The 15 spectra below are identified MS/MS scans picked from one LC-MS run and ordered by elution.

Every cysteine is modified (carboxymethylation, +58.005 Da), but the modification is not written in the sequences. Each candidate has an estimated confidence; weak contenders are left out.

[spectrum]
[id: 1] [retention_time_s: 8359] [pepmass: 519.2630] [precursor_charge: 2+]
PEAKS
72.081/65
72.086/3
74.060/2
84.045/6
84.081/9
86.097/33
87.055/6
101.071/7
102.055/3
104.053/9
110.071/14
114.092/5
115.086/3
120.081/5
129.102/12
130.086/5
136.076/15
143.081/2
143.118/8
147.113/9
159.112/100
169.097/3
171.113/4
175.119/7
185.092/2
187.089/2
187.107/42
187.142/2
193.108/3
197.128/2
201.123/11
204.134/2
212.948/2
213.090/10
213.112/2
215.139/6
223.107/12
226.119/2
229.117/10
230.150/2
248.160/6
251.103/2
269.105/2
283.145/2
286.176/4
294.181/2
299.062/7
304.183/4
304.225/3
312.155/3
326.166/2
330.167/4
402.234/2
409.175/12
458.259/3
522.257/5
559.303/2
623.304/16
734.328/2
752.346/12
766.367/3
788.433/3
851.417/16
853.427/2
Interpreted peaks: y1 +K at 147.11; y2 +T at 248.16; y3 +C at 409.18; y4 +L at 522.26; y5 +T at 623.30; y5++ at 312.16; y6 +E at 752.35; y7 +V at 851.42; b2 +SV at 187.11; b3 +V at 286.18; y1-H2O at 129.10; y1-NH3 at 130.09; y2-H2O at 230.15; b2-H2O at 169.10; a2 at 159.11; int. TL-CO at 187.14; int. TL-H2O at 197.13; int. VE-CO at 201.12; int. TL at 215.14; int. VE at 229.12; int. VET at 330.17; Imm-V at 72.08; Imm-T at 74.06; Imm-E-H2O at 84.05; Imm-K-NH3 at 84.08; Imm-L/I at 86.10; Imm-E at 102.06
Candidate sequences: {"SVVETLCTK": 0.99}
Monoisotopic mass: 1036.5111 Da
Mass error: +0.4 ppm

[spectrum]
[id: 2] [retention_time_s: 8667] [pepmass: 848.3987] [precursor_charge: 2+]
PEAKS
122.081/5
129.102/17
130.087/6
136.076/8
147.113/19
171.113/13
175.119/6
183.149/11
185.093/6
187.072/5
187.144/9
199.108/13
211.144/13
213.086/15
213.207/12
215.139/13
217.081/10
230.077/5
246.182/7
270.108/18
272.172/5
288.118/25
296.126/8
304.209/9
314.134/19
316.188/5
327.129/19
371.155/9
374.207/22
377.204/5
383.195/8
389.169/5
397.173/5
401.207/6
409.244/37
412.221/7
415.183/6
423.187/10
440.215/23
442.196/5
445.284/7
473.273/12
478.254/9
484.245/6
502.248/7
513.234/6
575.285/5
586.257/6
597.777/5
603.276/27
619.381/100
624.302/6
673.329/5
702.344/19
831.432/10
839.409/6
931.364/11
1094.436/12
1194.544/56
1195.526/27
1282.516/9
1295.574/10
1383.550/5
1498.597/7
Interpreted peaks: y1 +K at 147.11; y6 at 839.41; y9 +PEE at 1194.54; y9++ at 597.78; y10 +T at 1295.57; b2 +AD at 187.07; b3 +T at 288.12; b4 +L at 401.21; b5 +T at 502.25; y1-H2O at 129.10; y1-NH3 at 130.09; b3-H2O at 270.11; b4-H2O at 383.20; b5-H2O at 484.25; int. TLT at 316.19
Candidate sequences: {"ADTLTPEECQQFKK": 0.90}
Monoisotopic mass: 1694.7822 Da
Mass error: +0.4 ppm

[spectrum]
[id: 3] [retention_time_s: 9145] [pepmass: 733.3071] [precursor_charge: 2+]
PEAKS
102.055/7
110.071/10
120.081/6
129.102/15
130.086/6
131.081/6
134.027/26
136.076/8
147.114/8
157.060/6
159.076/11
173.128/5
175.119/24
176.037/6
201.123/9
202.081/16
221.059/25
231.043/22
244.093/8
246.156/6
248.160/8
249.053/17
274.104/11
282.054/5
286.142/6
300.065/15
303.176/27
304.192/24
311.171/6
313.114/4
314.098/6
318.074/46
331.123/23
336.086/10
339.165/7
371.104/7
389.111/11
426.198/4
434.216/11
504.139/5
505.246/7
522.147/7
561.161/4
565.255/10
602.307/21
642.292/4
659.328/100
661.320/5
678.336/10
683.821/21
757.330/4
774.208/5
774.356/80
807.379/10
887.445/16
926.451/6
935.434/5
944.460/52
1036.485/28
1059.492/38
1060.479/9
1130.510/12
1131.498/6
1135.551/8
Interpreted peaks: y1 +R at 175.12; y2 +A at 246.16; y3 +G at 303.18; y4 +M at 434.22; y5 +A at 505.25; y6 +P at 602.31; y7 +G at 659.33; y8 +D at 774.36; y9 +L at 887.45; y10 +G at 944.46; y11 +D at 1059.49; y12 +A at 1130.51; b2 +CS at 249.05; b3 +S at 336.09; b5 +AD at 522.15; y7-NH3 at 642.29; y8-NH3 at 757.33; y10-H2O at 926.45; b2-H2O at 231.04; b3-H2O at 318.07; b4-H2O at 389.11; b5-H2O at 504.14; b6-H2O at 561.16; a1 at 134.03; a2 at 221.06; int. SA-CO at 131.08; int. SA at 159.08; int. ADG at 244.09; int. SAD at 274.10; int. DGL at 286.14
Candidate sequences: {"CSSADGLDGPAMGAR": 0.99}
Monoisotopic mass: 1464.5973 Da
Mass error: +1.6 ppm
Species: Callithrix jacchus
Further peaks fit a co-eluting peptide: SNEVTQEISDSTR, charge 2, m/z 733.34; its peaks: b2 at 202.08; b3 at 331.12; y5 at 565.26; y6 at 678.34; y7 at 807.38; y9 at 1036.49; y10 at 1135.55

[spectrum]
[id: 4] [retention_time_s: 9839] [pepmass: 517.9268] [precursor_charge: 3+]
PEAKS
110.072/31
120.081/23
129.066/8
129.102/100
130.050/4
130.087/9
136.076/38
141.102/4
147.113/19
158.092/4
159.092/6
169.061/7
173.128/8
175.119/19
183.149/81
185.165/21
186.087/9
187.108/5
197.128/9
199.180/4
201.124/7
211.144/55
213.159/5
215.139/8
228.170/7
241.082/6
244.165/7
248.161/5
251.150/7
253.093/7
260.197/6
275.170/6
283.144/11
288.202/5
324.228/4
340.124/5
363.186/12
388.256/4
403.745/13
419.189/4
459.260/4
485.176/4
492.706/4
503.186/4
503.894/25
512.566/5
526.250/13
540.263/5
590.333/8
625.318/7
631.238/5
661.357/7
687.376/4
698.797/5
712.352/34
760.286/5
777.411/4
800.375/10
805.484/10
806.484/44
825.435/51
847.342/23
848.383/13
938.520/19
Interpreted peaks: y1 +R at 175.12; y3 +ED at 419.19; y7 at 847.34; y8++ +H at 492.71; b2 +LV at 213.16; y1-NH3 at 158.09; a2 at 185.17; Imm-H at 110.07
Candidate sequences: {"LVELIHPSEDEDR": 0.90}
Monoisotopic mass: 1550.7577 Da
Mass error: +0.6 ppm
Species: Callithrix jacchus

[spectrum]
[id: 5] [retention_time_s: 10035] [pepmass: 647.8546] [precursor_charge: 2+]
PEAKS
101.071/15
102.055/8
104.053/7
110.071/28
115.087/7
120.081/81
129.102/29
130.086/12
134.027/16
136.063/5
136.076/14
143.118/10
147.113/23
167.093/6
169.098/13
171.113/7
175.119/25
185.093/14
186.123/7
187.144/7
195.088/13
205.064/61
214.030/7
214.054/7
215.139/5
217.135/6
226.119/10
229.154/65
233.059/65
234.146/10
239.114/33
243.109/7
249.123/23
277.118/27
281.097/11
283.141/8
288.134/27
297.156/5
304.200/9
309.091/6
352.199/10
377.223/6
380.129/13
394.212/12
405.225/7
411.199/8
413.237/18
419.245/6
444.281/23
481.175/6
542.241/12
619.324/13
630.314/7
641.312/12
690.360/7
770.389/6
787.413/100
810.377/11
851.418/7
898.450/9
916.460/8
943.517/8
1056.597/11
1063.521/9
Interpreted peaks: y1 +K at 147.11; y2 +S at 234.15; y4 +PL at 444.28; y9 at 943.52; y10 +L at 1056.60; b2 +TH at 239.11; b3 +L at 352.20; b8 at 851.42; y1-H2O at 129.10; y1-NH3 at 130.09; Imm-E at 102.06; Imm-H at 110.07
Candidate sequences: {"THLDEALAPLSK": 0.90}
Monoisotopic mass: 1293.6929 Da
Mass error: +1.4 ppm
Species: Callithrix jacchus

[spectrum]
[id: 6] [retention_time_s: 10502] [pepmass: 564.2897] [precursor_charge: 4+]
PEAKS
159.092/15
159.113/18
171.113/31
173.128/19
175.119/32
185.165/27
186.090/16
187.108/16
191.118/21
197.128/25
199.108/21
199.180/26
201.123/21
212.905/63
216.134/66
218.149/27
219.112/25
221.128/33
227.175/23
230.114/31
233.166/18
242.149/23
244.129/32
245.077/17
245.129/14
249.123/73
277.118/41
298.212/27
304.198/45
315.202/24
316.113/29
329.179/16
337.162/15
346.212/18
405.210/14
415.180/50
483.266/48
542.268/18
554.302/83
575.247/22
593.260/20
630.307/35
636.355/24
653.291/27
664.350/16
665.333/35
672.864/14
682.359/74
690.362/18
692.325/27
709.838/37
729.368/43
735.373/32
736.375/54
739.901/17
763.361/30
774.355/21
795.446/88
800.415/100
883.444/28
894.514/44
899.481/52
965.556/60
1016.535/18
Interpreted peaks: y2 +AK at 218.15; y10 at 1016.54; y13++ +TQV at 672.86; b5 at 593.26; b6 +V at 692.33; b7 +A at 763.36; y2-NH3 at 201.12; y13-NH3++ at 664.35; b5-H2O at 575.25; a7 at 735.37
Candidate sequences: {"KTCTTVAFTQVNAEDKGALAK": 0.90}
Monoisotopic mass: 2253.1311 Da
Mass error: -0.6 ppm

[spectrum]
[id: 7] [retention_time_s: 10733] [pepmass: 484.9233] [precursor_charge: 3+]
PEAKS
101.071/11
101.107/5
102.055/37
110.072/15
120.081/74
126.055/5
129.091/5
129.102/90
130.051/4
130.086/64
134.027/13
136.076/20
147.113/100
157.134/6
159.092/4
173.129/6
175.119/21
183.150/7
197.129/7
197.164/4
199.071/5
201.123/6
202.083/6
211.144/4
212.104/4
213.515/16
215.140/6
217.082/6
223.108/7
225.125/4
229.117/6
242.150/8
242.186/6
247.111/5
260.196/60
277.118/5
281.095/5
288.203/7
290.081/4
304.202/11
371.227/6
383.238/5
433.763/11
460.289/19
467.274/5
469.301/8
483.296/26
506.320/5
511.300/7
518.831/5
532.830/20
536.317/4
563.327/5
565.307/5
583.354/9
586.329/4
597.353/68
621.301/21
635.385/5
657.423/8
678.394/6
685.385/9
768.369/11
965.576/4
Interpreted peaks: y1 +R at 175.12; y2 +I at 288.20; y4 +TA at 460.29; y5 +C at 621.30; y6 +F at 768.37; b6 at 685.39; b2-NH3 at 211.14; a1 at 101.11; Imm-Q at 101.07; Imm-E at 102.06; Imm-F at 120.08
Candidate sequences: {"KVLQSEFCTAIR": 0.90}
Monoisotopic mass: 1451.7442 Da
Mass error: +2.6 ppm

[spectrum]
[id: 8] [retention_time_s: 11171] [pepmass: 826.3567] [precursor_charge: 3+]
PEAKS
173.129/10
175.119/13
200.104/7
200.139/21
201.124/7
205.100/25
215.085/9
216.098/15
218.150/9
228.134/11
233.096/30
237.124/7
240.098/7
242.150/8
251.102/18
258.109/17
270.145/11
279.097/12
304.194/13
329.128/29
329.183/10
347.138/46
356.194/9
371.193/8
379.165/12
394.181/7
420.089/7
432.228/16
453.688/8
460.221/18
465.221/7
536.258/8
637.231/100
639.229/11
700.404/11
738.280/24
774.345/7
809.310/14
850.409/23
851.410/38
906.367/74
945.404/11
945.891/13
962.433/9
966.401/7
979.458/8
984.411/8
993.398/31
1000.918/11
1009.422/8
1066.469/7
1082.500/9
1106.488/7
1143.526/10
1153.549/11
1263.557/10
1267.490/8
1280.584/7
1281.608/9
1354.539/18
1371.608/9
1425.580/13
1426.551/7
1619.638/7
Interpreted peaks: y2 +AK at 218.15; y3 +C at 379.17; y5 +PC at 637.23; y6 +T at 738.28; y7 +A at 809.31; y8 +P at 906.37; y8++ at 453.69; y9 +S at 993.40; y10 +L at 1106.49; y11 +C at 1267.49; y12 +S at 1354.54; y13 +A at 1425.58; y15 +GH at 1619.64; y18++ +AAQ at 945.40; y19++ +Q at 1009.42; b2 +MT at 233.10; b3 +N at 347.14; b4 +L at 460.22; y2-H2O at 200.14; y2-NH3 at 201.12; y19-NH3++ at 1000.92; b2-H2O at 215.09; b3-H2O at 329.13; a2 at 205.10; a4 at 432.23; int. QA at 200.10; int. TN at 216.10; int. NL at 228.13; int. LQ at 242.15; int. PAT at 270.15; int. TNL at 329.18; int. NLQ at 356.19; int. AQGH at 394.18; int. PCC at 420.09
Candidate sequences: {"MTNLQAAQGHASCLSPATPCCAK": 0.99}
Monoisotopic mass: 2476.0491 Da
Mass error: -0.3 ppm
Further peaks fit a co-eluting peptide: ADALQAGASQFESSAAK, charge 2, m/z 826.40; its peaks: b3 at 258.11; b4 at 371.19; y12 at 1153.55; y13 at 1281.61

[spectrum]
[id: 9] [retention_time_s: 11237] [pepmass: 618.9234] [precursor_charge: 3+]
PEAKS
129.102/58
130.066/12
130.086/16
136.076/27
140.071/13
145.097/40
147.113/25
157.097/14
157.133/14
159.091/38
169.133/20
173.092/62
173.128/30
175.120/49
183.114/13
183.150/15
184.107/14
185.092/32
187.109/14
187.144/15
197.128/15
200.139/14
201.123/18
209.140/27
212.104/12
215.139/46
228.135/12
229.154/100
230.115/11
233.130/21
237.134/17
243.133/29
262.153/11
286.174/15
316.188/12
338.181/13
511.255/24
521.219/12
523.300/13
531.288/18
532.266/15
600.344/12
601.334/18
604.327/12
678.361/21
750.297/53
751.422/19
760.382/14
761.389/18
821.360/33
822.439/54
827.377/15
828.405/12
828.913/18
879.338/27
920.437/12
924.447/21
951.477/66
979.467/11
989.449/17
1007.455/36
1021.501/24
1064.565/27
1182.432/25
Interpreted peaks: y1 +R at 175.12; y2 +Y at 338.18; y4 +GH at 532.27; y6 +GC at 750.30; y7 +E at 879.34; y10 +GDM at 1182.43; b8-H2O at 827.38; Imm-Y at 136.08; Imm-W at 159.09
Candidate sequences: {"QGWTTVGDMEGCGHYR": 0.90}
Monoisotopic mass: 1853.7461 Da
Mass error: +1.2 ppm

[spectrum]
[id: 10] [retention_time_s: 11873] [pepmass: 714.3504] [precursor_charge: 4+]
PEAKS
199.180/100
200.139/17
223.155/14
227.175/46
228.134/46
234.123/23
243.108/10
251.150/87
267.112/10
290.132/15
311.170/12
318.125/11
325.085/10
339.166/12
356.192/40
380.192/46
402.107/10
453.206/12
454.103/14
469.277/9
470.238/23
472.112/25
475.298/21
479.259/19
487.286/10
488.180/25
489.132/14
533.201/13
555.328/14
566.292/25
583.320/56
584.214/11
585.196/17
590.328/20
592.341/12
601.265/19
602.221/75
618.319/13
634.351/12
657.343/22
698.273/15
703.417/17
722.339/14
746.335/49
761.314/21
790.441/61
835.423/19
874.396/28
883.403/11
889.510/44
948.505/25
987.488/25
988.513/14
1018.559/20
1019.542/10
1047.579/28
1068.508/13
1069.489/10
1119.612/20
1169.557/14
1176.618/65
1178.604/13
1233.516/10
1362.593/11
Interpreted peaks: y4 at 475.30; y5 +D at 590.33; y6 +L at 703.42; y7 +S at 790.44; y8 +V at 889.51; y9 +E at 1018.56; y10 +T at 1119.61; b2 +LI at 227.18; y15-NH3++ at 883.40; a2 at 199.18
Candidate sequences: {"LILNYSPRDEEEEM[Oxidation]TEVSLDATKR": 0.90}
Monoisotopic mass: 2853.3702 Da
Mass error: +0.8 ppm
Species: Callithrix jacchus
Further peaks fit a co-eluting peptide: LHEVLLCSDLVK, charge 2, m/z 713.88; its peaks: b2 at 251.15; b3 at 380.19; b4 at 479.26; y6 at 722.34; y7 at 835.42; y8 at 948.51; y9 at 1047.58; b9 at 1068.51; y10 at 1176.62

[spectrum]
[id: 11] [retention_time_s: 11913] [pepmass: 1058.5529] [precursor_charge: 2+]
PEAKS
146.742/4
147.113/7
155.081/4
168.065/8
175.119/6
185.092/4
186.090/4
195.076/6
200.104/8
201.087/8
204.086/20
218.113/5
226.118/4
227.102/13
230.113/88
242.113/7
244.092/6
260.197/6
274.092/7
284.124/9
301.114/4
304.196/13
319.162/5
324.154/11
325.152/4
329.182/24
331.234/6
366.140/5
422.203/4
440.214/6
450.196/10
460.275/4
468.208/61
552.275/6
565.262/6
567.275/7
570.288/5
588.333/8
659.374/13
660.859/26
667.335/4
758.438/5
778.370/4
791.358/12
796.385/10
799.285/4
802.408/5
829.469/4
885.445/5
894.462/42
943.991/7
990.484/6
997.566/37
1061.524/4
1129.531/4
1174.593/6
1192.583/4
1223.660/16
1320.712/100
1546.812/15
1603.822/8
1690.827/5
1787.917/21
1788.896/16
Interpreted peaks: y1 +K at 147.11; y2 +L at 260.20; y3 +A at 331.23; y4 +E at 460.28; y6 +GA at 588.33; y7 +A at 659.37; y8 +V at 758.44; y9 +A at 829.47; y11 +PA at 997.57; y13 +PE at 1223.66; y14 +P at 1320.71; y14++ at 660.86; y16 +PE at 1546.81; y17 +G at 1603.82; y17++ at 802.41; y19 +PS at 1787.92; y19++ at 894.46; y20++ +V at 943.99; b2 +TQ at 230.11; b3 +V at 329.18; b6 +PSG at 570.29; b7 +P at 667.34; b8 +E at 796.39; b10 +PP at 990.48; y19-H2O++ at 885.45; b6-H2O at 552.28; b8-H2O at 778.37; int. GP at 155.08; int. PS at 185.09; int. AGA at 200.10; int. AE at 201.09; int. PE at 227.10; int. PSG at 242.11; int. GPE at 284.12; int. PEP at 324.15; int. PSGPE at 468.21; int. PSGPEP at 565.26
Candidate sequences: {"TQVPSGPEPPEPAAVAGAEALK": 0.99}
Monoisotopic mass: 2115.0848 Da
Mass error: +3.0 ppm
Species: Callithrix jacchus

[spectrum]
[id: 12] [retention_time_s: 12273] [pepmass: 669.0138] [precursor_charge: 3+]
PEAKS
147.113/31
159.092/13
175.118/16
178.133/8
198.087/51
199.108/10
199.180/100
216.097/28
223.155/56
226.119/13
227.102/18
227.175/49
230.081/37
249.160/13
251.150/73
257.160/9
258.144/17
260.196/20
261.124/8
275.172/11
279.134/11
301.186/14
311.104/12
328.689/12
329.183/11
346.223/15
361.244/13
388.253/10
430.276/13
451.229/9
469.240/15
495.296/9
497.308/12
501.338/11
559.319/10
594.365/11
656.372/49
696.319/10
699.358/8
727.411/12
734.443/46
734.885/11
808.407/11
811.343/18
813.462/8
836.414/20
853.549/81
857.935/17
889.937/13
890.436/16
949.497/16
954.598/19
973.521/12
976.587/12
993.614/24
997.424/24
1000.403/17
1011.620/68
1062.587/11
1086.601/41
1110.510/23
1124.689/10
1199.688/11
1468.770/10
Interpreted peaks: y1 +K at 147.11; y2 +L at 260.20; y3 +T at 361.24; y6 +PYL at 734.44; y8 +NK at 976.59; y12 at 1468.77; y12++ at 734.89; y13++ +M[Oxidation] at 808.41; y14++ +Y at 889.94; b2 +IL at 227.18; y14-CH4SO++ at 857.94; a2 at 199.18; y14++ 13C at 890.44
Candidate sequences: {"ILYM[Oxidation]TDEFNKPYLTLK": 0.99}
Monoisotopic mass: 2004.0278 Da
Mass error: -4.1 ppm
Further peaks fit a co-eluting peptide: HLLEVEDLLQK, charge 2, m/z 668.88; its peaks: b2 at 251.15; y2 at 275.17; y3 at 388.25; y4 at 501.34; b7 at 836.41; b8 at 949.50; y8 at 973.52; b9 at 1062.59; y9 at 1086.60; y10 at 1199.69

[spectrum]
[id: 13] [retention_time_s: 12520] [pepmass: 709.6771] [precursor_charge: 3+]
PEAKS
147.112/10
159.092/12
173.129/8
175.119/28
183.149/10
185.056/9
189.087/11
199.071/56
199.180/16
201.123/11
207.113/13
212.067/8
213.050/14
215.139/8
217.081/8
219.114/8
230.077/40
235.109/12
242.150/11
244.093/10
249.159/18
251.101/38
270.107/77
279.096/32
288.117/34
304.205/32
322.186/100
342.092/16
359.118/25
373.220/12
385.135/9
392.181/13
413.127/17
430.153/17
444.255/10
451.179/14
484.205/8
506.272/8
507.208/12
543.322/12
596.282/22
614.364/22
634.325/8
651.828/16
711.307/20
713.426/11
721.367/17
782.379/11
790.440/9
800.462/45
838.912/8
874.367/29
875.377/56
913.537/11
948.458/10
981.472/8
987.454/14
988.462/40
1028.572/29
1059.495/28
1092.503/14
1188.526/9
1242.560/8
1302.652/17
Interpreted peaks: y1 +R at 175.12; y2 +F at 322.19; y3++ +D at 219.11; y7 at 948.46; y11 at 1302.65; y11++ at 651.83; y14++ +SSS at 782.38; y15++ +I at 838.91; b2 +DT at 217.08; b3 +A at 288.12; b4 +Y at 451.18; b11 at 1092.50; b2-H2O at 199.07; b3-H2O at 270.11; a2 at 189.09
Candidate sequences: {"DTAYISSSPLGSHQVFDFR": 0.99}
Monoisotopic mass: 2126.0069 Da
Mass error: +1.2 ppm
Species: Callithrix jacchus

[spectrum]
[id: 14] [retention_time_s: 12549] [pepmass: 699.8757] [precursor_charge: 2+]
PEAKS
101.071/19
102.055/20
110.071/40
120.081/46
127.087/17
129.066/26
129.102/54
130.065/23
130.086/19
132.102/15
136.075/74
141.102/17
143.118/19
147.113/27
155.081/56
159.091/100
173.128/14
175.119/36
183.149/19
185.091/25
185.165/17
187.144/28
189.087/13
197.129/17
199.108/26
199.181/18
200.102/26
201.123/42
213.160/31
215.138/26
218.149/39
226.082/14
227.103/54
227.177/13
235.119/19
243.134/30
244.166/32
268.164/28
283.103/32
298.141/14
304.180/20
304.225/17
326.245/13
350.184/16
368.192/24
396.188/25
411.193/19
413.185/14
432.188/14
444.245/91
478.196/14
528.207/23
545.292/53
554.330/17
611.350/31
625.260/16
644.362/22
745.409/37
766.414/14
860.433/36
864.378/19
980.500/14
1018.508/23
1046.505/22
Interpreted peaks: y1 +K at 147.11; y6 at 554.33; y7 +G at 611.35; y10 +CFV at 1018.51; b2 +GP at 155.08; b3 +I at 268.16; y1-H2O at 129.10; y1-NH3 at 130.09; a2 at 127.09; Imm-F at 120.08
Candidate sequences: {"GPILCFVGPPGVGK": 0.90}
Monoisotopic mass: 1397.7377 Da
Mass error: -0.6 ppm

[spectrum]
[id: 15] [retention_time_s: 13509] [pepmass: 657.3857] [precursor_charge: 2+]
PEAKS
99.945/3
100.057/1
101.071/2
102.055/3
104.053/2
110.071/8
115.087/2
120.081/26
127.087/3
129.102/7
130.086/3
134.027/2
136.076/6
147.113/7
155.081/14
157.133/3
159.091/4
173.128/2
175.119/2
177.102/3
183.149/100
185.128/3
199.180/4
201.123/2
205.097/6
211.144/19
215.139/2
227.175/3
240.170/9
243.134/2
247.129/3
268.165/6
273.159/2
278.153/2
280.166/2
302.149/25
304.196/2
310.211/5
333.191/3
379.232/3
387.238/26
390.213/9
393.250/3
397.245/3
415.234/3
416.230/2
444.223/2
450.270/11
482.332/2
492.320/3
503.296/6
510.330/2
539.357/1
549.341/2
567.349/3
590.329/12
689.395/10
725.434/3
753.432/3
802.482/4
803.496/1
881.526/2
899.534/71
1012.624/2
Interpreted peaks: y1 +K at 147.11; y2 +W at 333.19; y3 +G at 390.21; y4 +L at 503.30; y5 +S at 590.33; y6 +V at 689.40; y7 +L at 802.48; y8 +P at 899.53; y8++ at 450.27; y9 +I at 1012.62; b2 +FG at 205.10; b3 +P at 302.15; b4 +I at 415.23; y1-H2O at 129.10; y1-NH3 at 130.09; y8-H2O at 881.53; a2 at 177.10; a4 at 387.24; int. GP-CO at 127.09; int. GP at 155.08; int. SL-CO at 173.13; int. PI-CO at 183.15; int. SL at 201.12; int. PI at 211.14; int. GPI at 268.17; int. PLV at 310.21; int. PLVS at 397.25; int. SLGW at 444.22; int. PLVSL at 510.33; int. PLVSLG at 567.35; Imm-F at 120.08; Imm-W at 159.09
Candidate sequences: {"FGPIPLVSLGWK": 0.99}
Monoisotopic mass: 1312.7543 Da
Mass error: +1.9 ppm
Species: Callithrix jacchus

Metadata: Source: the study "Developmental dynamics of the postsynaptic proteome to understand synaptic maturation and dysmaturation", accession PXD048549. The study's record names Callithrix jacchus and Mus musculus. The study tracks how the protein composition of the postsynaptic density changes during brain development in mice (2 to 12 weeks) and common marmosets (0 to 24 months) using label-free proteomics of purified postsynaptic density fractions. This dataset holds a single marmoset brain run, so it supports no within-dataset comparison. Experimental condition: health: normal; time: adult; extract: postsynaptic density fraction. The protein sample was treated with trypsin for digestion. Spectra were recorded on Q Exactive HF-X using HCD fragmentation.